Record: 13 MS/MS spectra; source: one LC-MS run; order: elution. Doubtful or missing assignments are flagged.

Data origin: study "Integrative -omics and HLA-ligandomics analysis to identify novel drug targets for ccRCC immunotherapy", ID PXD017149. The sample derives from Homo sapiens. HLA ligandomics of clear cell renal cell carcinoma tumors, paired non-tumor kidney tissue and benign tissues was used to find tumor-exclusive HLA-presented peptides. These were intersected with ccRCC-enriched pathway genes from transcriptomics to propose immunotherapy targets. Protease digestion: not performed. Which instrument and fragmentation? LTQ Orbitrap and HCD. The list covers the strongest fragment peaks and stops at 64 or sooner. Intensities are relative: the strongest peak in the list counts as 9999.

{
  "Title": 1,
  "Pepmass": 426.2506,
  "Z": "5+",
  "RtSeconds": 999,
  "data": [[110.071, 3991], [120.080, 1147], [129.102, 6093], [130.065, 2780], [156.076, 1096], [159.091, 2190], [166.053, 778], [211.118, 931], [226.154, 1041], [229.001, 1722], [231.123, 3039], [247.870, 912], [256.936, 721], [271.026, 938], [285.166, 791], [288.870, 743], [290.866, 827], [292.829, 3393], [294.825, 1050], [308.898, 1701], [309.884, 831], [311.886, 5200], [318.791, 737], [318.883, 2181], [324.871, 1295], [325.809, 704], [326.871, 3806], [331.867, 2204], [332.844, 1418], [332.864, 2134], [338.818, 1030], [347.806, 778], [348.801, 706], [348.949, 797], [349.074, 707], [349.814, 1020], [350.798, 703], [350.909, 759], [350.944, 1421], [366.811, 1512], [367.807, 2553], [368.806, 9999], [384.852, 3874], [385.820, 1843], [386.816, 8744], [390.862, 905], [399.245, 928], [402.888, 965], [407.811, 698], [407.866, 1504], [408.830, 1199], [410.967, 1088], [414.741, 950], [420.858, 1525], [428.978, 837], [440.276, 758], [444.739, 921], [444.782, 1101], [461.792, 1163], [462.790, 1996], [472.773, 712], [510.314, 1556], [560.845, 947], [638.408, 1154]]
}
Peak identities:
mz,ion
166.053,y1 +M[Oxidation]
285.166,b3 +ARG
510.314,b5 +PK
638.408,b6 +K
444.782,b8^2 +HL
211.118,b2-NH3
110.071,immonium H
159.091,immonium W
ID: ARGPKKHLKRVAAPKHWM[Oxidation] - strong
Molecular formula: C96H159N33O20S
Calculated monoisotopic mass: 2126.2160 Da
Backbone bonds with an ion: 5 of 17

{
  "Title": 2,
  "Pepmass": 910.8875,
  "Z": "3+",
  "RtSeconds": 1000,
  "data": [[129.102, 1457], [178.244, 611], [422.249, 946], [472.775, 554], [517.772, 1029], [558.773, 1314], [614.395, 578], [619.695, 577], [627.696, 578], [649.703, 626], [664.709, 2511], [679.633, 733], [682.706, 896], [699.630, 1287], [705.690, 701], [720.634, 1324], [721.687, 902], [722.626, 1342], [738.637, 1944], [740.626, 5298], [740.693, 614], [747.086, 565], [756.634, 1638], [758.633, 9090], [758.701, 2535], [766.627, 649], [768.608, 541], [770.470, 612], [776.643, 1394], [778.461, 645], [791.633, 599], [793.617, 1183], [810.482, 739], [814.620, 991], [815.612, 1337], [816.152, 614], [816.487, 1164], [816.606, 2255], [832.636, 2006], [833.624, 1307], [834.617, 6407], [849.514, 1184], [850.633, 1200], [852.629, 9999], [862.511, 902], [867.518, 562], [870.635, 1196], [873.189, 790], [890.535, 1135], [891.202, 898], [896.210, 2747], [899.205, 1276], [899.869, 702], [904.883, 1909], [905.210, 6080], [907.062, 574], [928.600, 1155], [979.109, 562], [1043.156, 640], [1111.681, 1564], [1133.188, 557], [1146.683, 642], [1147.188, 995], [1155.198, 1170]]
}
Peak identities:
mz,ion
614.395,y5
979.109,y16^2
1043.156,y17^2 +K
1111.681,y18^2 +H
1155.198,y19^2 +S
816.152,y20^3 +H
422.249,b4
1146.683,y19-NH3^2
904.883,prec-H2O^3
905.210,prec-NH3^3
816.487,y20^3 13C
1147.188,y19-NH3^2 13C
ID: KGVHSHKKKKIRTSPTFRRPKTL - weak

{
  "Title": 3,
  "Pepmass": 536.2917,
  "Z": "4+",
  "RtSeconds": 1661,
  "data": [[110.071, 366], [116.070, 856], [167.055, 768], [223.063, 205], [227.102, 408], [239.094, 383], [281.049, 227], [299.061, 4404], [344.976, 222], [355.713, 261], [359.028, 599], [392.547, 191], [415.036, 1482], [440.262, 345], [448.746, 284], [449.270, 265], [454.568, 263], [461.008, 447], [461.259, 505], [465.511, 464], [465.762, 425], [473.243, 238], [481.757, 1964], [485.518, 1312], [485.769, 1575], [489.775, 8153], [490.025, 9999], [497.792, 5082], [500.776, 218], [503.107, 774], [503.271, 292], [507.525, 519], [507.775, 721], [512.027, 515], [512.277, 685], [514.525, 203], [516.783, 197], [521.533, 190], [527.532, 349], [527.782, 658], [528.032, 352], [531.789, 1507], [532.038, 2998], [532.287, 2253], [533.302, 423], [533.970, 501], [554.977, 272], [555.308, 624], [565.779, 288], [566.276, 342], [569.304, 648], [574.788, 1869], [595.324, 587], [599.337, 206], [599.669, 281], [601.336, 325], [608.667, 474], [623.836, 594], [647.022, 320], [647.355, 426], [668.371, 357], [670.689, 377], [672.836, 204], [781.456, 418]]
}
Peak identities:
mz,ion
116.070,y1 +P
569.304,y5
668.371,y6 +V
781.456,y7 +L
497.792,y9^2 +GR
555.308,y10^2 +D
623.836,y11^2 +H
554.977,y14^3 +FLR
489.775,y16^4 +HR
448.746,b7^2
574.788,b9^2 +HD
454.568,b11^3 +GR
227.102,y2-H2O
565.779,b9-H2O^2
566.276,b9-NH3^2
672.836,b11-NH3^2
531.789,prec-H2O^4
532.038,prec-NH3^4
110.071,immonium H
490.025,y16^4 13C
532.287,prec-NH3^4 13C
ID: ADHRFLRHDGRLVARPEP - strong
Molecular formula: C93H148N34O25
Calculated monoisotopic mass: 2141.1355 Da
Backbone bonds with an ion: 9 of 17
Species: Homo sapiens

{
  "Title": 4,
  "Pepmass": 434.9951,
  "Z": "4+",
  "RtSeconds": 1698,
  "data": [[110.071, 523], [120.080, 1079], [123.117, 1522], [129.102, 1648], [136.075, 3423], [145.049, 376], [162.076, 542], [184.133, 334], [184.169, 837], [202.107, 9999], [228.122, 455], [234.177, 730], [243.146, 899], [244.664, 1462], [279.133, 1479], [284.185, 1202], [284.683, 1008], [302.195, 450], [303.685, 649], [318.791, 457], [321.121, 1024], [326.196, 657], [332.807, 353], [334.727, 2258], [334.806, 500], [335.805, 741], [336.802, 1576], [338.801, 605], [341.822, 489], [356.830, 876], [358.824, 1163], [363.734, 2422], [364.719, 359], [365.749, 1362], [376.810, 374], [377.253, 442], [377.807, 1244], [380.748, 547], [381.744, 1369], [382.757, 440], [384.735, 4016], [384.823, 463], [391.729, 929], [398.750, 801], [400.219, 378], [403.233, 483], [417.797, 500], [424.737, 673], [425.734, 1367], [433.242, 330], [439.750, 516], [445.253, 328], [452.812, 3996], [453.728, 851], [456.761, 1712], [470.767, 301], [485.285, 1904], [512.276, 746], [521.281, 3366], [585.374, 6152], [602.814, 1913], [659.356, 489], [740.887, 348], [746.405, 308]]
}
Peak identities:
mz,ion
279.133,y2 +PY
400.219,y6^2
456.761,y7^2 +I
521.281,y8^2 +E
602.814,y9^2 +Y
659.356,y10^2 +L
740.887,y11^2 +Y
129.102,b2^2 +KK
512.276,y8-H2O^2
403.233,b3-NH3
110.071,immonium H
136.075,immonium Y
ID: KKYLYEIARRHPY - very strong
Molecular formula: C82H125N23O19
Calculated monoisotopic mass: 1735.9522 Da
Backbone bonds with an ion: 7 of 12
Species: Homo sapiens

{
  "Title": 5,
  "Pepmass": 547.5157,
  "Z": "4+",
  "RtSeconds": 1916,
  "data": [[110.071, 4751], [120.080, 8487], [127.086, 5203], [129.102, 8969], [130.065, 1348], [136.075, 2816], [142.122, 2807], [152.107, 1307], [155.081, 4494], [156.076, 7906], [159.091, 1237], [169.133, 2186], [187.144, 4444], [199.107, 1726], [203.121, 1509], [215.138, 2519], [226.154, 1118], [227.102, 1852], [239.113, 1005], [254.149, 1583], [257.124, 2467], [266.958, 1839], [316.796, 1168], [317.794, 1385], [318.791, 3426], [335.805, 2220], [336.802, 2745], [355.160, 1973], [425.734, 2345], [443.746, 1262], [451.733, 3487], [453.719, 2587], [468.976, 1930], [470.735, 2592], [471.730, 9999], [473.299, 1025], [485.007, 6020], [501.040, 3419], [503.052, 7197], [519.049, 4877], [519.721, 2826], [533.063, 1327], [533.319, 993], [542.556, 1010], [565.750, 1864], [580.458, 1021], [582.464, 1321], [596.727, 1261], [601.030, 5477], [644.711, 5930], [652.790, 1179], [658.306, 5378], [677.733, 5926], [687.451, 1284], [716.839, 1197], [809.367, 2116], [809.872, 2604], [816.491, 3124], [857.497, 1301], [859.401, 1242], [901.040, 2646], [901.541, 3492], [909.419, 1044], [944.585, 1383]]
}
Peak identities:
mz,ion
156.076,y1 +H
257.124,y2 +T
652.790,y11^2
716.839,y12^2 +K
809.872,y13^2 +W
658.306,y16^3 +PEQ
215.138,b2 +LT
239.113,y2-H2O
187.144,a2
110.071,immonium H
136.075,immonium Y
159.091,immonium W
ID: LTPEQWKSHRSYSCQVTH - strong
Molecular formula: C95H143N29O29S
Calculated monoisotopic mass: 2186.0327 Da
Backbone bonds with an ion: 6 of 17

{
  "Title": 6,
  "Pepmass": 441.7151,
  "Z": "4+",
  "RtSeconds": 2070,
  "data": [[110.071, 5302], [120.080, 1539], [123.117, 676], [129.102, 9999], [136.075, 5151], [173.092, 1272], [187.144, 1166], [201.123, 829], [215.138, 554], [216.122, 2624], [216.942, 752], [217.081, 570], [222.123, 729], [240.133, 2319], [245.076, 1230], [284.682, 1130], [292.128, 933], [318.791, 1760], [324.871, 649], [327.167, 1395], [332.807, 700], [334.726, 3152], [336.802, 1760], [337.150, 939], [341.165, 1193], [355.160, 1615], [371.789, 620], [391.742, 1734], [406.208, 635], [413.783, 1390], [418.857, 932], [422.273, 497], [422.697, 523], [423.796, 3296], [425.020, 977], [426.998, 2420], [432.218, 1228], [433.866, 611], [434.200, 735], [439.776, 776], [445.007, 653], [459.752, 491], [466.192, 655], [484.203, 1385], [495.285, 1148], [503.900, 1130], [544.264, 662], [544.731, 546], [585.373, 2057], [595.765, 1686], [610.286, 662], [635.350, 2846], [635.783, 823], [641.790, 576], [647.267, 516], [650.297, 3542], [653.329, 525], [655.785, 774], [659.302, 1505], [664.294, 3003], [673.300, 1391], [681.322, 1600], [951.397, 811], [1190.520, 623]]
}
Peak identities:
mz,ion
673.300,b11^2
201.123,y2-H2O
653.329,y6-NH3
327.167,y6-NH3^2
240.133,b2-H2O
355.160,b3-H2O
484.203,b4-H2O
647.267,b5-H2O
1190.520,b10-H2O
595.765,b10-H2O^2
664.294,b11-H2O^2
110.071,immonium H
136.075,immonium Y
ID: EKDEYACRVNHVTLS - weak

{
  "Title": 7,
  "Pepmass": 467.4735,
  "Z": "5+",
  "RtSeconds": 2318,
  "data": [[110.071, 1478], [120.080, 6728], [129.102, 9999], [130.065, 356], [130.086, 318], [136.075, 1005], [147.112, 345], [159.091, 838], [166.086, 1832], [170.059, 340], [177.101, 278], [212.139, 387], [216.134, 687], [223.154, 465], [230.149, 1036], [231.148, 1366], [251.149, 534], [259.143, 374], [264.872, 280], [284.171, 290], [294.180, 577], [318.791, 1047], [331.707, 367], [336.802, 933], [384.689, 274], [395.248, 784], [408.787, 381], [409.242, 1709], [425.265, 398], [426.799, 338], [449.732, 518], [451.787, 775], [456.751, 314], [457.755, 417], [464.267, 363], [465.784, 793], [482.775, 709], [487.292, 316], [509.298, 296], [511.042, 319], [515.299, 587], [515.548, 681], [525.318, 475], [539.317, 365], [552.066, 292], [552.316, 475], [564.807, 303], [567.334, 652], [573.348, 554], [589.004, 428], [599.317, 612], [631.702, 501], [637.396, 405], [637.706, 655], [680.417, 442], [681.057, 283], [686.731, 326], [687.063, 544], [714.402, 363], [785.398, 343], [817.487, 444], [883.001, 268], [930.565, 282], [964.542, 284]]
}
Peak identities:
mz,ion
166.086,y1 +F
294.180,y2 +K
599.317,y5 +GFT
785.398,y6 +W
564.807,y9^2 +SKK
686.731,y17^3
714.402,b6
384.689,y6-NH3^2
259.143,b2-NH3
567.334,PGRQK internal
680.417,PGRQKI internal
110.071,immonium H
120.080,immonium F
159.091,immonium W
687.063,y17^3 13C
ID: KFPGRQKIHISKKWGFTKF - strong
Molecular formula: C113H173N31O23
Calculated monoisotopic mass: 2332.3321 Da
Backbone bonds with an ion: 7 of 18

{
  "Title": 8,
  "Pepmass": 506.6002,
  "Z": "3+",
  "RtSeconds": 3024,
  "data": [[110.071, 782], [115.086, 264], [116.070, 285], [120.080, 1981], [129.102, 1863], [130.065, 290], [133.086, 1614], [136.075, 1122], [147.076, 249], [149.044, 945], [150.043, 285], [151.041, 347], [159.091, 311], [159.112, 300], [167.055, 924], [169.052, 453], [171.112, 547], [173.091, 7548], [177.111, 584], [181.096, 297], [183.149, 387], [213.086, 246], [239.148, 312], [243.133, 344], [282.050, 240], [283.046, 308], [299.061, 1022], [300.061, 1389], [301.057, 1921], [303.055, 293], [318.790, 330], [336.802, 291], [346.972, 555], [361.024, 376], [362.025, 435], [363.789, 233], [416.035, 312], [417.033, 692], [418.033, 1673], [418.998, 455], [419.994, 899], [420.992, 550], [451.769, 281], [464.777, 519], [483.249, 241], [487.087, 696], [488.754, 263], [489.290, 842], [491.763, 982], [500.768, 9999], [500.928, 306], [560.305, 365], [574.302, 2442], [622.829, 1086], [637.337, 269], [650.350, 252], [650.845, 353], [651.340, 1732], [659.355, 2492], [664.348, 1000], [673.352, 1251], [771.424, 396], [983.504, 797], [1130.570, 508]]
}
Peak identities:
mz,ion
173.091,y2 +PG
500.768,b8^2
574.302,b9^2 +F
622.829,b10^2 +P
673.352,b11^2 +T
771.424,b6-NH3
983.504,b8-NH3
491.763,b8-H2O^2
1130.570,b9-NH3
664.348,b11-H2O^2
500.928,prec-NH3^3
213.086,PD internal
120.080,immonium F
ID: QRIRSFPDFPTPG - strong
Molecular formula: C69H104N20O19
Calculated monoisotopic mass: 1516.7787 Da
Backbone bonds with an ion: 4 of 12
Species: Homo sapiens

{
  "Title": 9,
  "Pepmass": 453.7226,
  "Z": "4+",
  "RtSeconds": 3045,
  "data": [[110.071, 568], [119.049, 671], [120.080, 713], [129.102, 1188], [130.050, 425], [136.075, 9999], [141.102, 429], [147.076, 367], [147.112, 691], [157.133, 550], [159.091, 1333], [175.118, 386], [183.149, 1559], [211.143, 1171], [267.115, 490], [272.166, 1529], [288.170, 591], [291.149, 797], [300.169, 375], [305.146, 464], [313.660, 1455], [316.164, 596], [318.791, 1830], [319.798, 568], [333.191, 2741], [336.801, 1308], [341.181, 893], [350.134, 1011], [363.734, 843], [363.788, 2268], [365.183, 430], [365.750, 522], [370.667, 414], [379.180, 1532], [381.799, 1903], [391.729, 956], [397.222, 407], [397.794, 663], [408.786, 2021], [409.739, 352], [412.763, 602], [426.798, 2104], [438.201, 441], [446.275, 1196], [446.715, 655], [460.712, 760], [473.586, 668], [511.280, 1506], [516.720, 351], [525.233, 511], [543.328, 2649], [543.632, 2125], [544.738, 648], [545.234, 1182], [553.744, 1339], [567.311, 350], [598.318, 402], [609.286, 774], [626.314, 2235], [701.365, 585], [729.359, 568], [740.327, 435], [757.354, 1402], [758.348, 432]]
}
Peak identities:
mz,ion
147.112,y1 +K
333.191,y2 +W
446.275,y3 +L
543.328,y4 +P
272.166,y4^2
626.314,b5
313.660,b5^2
757.354,b6 +M
379.180,b6^2
460.712,b7^2 +Y
525.233,b8^2 +E
553.744,b9^2 +G
129.102,y1-H2O
316.164,y2-NH3
609.286,b5-NH3
305.146,b5-NH3^2
740.327,b6-NH3
370.667,b6-NH3^2
516.720,b8-NH3^2
544.738,b9-H2O^2
545.234,b9-NH3^2
598.318,a5
729.359,a6
183.149,PL-CO internal
211.143,PL internal
300.169,LW internal
350.134,YEG internal
397.222,PLW internal
110.071,immonium H
120.080,immonium F
136.075,immonium Y
159.091,immonium W
ID: QGRFHMYEGYPLWK - very strong
Molecular formula: C86H118N22O20S
Calculated monoisotopic mass: 1810.8613 Da
Backbone bonds with an ion: 9 of 13
Species: Homo sapiens

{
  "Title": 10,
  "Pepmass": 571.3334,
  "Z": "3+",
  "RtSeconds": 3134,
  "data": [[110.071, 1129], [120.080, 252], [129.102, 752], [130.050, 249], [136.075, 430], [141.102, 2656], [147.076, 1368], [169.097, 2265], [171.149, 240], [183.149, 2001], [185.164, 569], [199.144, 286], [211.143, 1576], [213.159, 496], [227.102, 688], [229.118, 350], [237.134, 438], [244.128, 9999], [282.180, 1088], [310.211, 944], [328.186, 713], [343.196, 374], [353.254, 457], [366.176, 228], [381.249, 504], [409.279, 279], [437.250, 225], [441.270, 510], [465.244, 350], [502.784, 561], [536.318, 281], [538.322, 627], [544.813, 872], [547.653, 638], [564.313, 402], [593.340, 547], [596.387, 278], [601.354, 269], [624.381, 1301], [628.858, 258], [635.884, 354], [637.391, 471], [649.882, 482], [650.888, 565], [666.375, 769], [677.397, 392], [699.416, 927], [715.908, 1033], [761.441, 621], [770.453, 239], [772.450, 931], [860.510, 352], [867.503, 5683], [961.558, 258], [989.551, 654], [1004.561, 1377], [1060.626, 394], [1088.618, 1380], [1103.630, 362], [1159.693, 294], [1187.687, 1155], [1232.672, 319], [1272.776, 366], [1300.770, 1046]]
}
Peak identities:
mz,ion
147.076,y1 +Q
244.128,y2 +P
343.196,y3 +V
699.416,y6 +RSI
770.453,y7 +A
867.503,y8 +P
1004.561,y9 +H
502.784,y9^2
1103.630,y10 +V
1232.672,y11 +E
666.375,y12^2 +V
715.908,y13^2 +V
772.450,y14^2 +L
547.653,y15^3 +P
169.097,b2 +AP
282.180,b3 +L
381.249,b4 +V
628.858,b12^2
130.050,y1-NH3
227.102,y2-NH3
141.102,a2
353.254,a4
171.149,VV-CO internal
183.149,PL-CO internal
185.164,LV-CO internal
199.144,VV internal
211.143,PL internal
213.159,LV internal
229.118,VE internal
237.134,VH internal
310.211,PLV internal
328.186,VVE internal
366.176,EVH internal
409.279,PLVV internal
441.270,LVVE internal
465.244,VEVH internal
538.322,PLVVE internal
624.381,PARSIV internal
637.391,PLVVEV internal
110.071,immonium H
ID: APLVVEVHPARSIVPQ - very strong
Molecular formula: C78H130N22O21
Calculated monoisotopic mass: 1710.9781 Da
Backbone bonds with an ion: 14 of 15
Species: Homo sapiens

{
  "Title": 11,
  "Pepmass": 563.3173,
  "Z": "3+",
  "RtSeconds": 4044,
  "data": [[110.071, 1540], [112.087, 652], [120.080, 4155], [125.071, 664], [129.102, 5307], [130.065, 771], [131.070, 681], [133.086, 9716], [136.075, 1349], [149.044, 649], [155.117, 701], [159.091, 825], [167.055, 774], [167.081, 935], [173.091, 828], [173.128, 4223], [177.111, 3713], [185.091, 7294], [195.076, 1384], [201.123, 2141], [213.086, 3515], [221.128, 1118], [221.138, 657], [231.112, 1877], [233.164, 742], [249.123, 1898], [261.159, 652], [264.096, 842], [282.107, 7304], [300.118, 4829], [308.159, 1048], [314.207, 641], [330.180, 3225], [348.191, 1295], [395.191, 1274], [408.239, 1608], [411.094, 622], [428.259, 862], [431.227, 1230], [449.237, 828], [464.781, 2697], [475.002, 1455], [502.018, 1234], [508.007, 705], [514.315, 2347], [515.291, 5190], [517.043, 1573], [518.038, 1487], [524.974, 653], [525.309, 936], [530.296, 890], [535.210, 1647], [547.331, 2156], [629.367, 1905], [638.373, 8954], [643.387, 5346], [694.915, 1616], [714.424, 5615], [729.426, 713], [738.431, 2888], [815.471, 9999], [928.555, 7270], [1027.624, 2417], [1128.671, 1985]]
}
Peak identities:
mz,ion
173.091,y2 +PG
428.259,y4 +VR
515.291,y5 +S
643.387,y6 +K
714.424,y7 +A
815.471,y8 +T
408.239,y8^2
928.555,y9 +L
464.781,y9^2
1027.624,y10 +V
514.315,y10^2
1128.671,y11 +T
638.373,y12^2 +F
694.915,y13^2 +I
738.431,y14^2 +S
524.974,y15^3 +P
213.086,b2 +DP
300.118,b3 +S
629.367,y12-H2O^2
729.426,y14-H2O^2
195.076,b2-H2O
282.107,b3-H2O
395.191,b4-H2O
185.091,a2
173.128,SI-CO internal
201.123,SI internal
221.128,FT-CO internal
231.112,FT-H2O internal
233.164,IF-CO internal
249.123,FT internal
261.159,IF internal
314.207,TVL internal
330.180,SIF-H2O internal
348.191,SIF internal
449.237,SIFT internal
112.087,immonium R-NH3
120.080,immonium F
525.309,y15^3 13C
ID: DPSIFTVLTAKSVRPG - very strong
Molecular formula: C76H126N20O23
Calculated monoisotopic mass: 1686.9305 Da
Backbone bonds with an ion: 13 of 15
Species: Homo sapiens

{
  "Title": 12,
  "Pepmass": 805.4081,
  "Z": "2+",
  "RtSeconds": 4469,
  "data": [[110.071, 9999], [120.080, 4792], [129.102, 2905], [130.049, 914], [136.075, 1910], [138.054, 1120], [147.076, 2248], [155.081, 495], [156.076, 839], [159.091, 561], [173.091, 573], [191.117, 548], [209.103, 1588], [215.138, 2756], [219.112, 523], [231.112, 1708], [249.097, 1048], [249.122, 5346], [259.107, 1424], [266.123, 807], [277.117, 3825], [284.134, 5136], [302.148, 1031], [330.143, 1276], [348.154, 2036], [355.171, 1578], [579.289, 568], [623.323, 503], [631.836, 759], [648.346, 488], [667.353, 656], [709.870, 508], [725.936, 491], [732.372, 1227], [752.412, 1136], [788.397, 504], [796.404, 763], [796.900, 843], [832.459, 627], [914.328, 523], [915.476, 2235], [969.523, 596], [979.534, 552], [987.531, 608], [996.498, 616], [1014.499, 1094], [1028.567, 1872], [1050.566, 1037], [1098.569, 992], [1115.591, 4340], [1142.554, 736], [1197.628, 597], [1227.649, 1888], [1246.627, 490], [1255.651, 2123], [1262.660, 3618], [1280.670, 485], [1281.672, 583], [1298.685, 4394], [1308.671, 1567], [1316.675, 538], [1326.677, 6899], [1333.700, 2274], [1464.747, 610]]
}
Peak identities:
mz,ion
147.076,y1 +Q
284.134,y2 +H
355.171,y3 +A
752.412,y6 +RQL
915.476,y7 +Y
1028.567,y8 +L
1115.591,y9 +S
1262.660,y10 +F
631.836,y10^2
1333.700,y11 +A
667.353,y11^2
277.117,b2 +EF
348.154,b3 +A
1014.499,b8
1142.554,b9 +Q
1255.651,b10 +L
1326.677,b11 +A
732.372,b12^2 +H
130.049,y1-NH3
266.123,y2-H2O
579.289,y5-NH3
1098.569,y9-NH3
623.323,y10-NH3^2
1316.675,y11-NH3
259.107,b2-H2O
330.143,b3-H2O
996.498,b8-H2O
1308.671,b11-H2O
249.122,a2
1227.649,a10
1298.685,a11
796.404,prec-H2O^2
796.900,prec-NH3^2
191.117,FA-CO internal
209.103,AH internal
219.112,FA internal
110.071,immonium H
120.080,immonium F
136.075,immonium Y
ID: EFAFSLYRQLAHQ - very strong
Molecular formula: C75H108N20O20
Calculated monoisotopic mass: 1608.8049 Da
Backbone bonds with an ion: 11 of 12
Species: Homo sapiens

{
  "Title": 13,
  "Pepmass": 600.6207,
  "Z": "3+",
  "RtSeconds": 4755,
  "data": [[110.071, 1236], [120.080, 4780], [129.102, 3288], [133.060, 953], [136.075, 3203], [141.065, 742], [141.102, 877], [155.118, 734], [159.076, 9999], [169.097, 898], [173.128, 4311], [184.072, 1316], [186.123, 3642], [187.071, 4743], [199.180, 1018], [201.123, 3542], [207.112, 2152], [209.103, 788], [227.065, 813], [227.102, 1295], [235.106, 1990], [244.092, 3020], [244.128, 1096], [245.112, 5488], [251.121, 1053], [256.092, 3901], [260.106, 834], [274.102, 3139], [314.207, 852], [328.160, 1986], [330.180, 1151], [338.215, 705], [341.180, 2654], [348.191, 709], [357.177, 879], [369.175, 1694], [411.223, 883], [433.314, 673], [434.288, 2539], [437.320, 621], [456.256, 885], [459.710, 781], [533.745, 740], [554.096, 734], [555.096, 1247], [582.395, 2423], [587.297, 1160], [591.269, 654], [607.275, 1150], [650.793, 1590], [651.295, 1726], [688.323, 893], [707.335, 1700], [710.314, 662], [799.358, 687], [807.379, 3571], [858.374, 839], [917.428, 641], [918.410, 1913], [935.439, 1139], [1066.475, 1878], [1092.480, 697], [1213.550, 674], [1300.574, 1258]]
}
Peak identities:
mz,ion
328.160,y3 +HAT
456.256,y4 +K
807.379,y7 +GYM
935.439,y8 +Q
1066.475,y9 +M
533.745,y9^2
607.275,y10^2 +F
1300.574,y11 +S
650.793,y11^2
707.335,y12^2 +L
187.071,b2 +DA
274.102,b3 +S
587.297,b6 +LLS
1213.550,b11
917.428,y8-H2O
918.410,y8-NH3
459.710,y8-NH3^2
256.092,b3-H2O
369.175,b4-H2O
159.076,a2
173.128,SL-CO internal
201.123,SL internal
207.112,SF-CO internal
209.103,HA internal
235.106,SF internal
260.106,MQ internal
314.207,SLL internal
330.180,LSF-H2O internal
348.191,LSF internal
110.071,immonium H
120.080,immonium F
136.075,immonium Y
651.295,y11^2 13C
ID: DASLLSFMQGYMKHAT - very strong
Molecular formula: C79H122N20O24S2
Calculated monoisotopic mass: 1798.8382 Da
Backbone bonds with an ion: 11 of 15
Species: Homo sapiens